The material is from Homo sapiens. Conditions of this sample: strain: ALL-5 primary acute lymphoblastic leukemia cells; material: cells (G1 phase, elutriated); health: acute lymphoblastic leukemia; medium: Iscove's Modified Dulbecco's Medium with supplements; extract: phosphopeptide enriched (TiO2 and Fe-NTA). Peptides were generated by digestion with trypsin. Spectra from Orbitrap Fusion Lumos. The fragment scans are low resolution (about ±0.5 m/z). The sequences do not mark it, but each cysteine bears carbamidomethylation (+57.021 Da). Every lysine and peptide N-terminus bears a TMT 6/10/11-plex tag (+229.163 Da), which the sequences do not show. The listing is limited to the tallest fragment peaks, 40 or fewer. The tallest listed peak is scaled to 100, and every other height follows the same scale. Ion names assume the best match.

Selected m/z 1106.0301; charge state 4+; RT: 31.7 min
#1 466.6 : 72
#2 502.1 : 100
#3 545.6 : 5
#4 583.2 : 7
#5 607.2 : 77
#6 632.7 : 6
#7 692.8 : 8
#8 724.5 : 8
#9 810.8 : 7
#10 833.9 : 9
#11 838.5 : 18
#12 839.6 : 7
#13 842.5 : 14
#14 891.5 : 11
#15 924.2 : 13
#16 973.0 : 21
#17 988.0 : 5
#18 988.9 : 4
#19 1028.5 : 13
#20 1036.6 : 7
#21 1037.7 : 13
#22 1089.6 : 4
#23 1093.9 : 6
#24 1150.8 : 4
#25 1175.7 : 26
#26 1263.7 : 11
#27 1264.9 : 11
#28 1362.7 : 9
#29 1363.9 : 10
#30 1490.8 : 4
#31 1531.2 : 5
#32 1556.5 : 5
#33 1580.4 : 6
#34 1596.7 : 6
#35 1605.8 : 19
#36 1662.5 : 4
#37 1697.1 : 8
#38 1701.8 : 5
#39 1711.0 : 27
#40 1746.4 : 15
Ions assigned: 466.6 [y4^2], 502.1 [y5^2 +A], 607.2 [y7^2 +PI], 692.8 [y9^2 +GN], 833.9 [y11^2 +S[+79.9663]D], 1093.9 [y15^2], 1150.8 [y16^2 +N], 724.5 [b4], 838.5 [b5 +N], 1036.6 [b7 +PT], 1263.7 [b10 +AGV], 1362.7 [b11 +V], 1490.8 [b12 +Q], 1089.6 [b8-H2O], 1556.5 [b26-H3PO4^2], 1697.1 [b29-H3PO4^2], 839.6 [b5 M+1], 1264.9 [b10 M+1]
Suggested sequence: YMAENPTAGVVQEEEEDNLEYDS[+79.9663]DGNPIAPTKK
Reliability: 0.95
Molecular formula: C179[13C]12H298N42[15N]3O70PS | Calculated mass: 4420.0914 Da | Bonds covered: 13 of 32 | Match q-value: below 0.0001 | Taxon: Homo sapiens | Stretches of unproven order: Y1-E4, P6-T7, A8-V10, E13-D17, L19-D22, S23-D24, G25-N26, P27-I28, P30-K33